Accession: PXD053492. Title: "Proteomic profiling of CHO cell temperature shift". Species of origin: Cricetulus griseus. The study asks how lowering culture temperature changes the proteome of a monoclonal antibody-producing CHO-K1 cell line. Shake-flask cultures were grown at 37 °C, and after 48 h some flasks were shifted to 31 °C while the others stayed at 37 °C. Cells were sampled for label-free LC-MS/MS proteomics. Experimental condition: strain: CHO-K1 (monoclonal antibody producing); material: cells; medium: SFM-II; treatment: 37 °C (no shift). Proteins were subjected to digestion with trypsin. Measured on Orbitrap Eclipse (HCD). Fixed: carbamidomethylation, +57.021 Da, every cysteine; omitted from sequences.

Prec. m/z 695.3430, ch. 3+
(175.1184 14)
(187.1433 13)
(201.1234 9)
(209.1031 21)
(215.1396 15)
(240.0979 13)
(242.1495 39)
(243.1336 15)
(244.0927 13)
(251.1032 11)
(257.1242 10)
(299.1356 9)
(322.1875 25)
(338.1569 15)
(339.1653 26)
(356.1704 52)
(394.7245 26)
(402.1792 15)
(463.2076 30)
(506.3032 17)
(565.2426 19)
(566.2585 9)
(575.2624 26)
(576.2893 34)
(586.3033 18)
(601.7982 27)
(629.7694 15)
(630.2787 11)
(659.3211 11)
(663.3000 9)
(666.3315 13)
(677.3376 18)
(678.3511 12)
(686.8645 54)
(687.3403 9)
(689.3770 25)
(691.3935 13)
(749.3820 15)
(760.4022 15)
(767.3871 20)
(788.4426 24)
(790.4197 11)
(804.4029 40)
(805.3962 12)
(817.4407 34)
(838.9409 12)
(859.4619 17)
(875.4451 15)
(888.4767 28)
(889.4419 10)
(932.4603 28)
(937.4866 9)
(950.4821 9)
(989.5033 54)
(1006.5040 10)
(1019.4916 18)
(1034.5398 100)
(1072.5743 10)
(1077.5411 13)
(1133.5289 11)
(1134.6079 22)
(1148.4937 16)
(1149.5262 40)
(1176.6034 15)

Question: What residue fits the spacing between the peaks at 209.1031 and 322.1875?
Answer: The step is 113.0844; leucine or isoleucine (L/I) has residue mass 113.0841 and matches it.

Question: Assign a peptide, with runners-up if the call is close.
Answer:
1. AHILACTPSNSGADLLCQR 0.90

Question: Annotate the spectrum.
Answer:
m/z 175.1184: y1
m/z 209.1031: b2
m/z 244.0927: internal-GAD
m/z 299.1356: internal-PSN
m/z 322.1875: b3
m/z 402.1792: internal-LCQ
m/z 463.2076: y3
m/z 506.3032: b5
m/z 576.2893: y4
m/z 659.3211: y12²⁺
m/z 666.3315: b6
m/z 689.3770: y5
m/z 749.3820: b7-H2O
m/z 767.3871: b7
m/z 804.4029: y6
m/z 875.4451: y7
m/z 932.4603: y8
m/z 1019.4916: y9
m/z 1133.5289: y10

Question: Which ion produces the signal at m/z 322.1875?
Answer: The peak at m/z 322.1875 comes from b3, that is, the first 3 residues (AHI), charge 1+.

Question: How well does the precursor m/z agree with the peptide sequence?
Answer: m/z calculated: 695.3386. Resulting error: +6.4 ppm.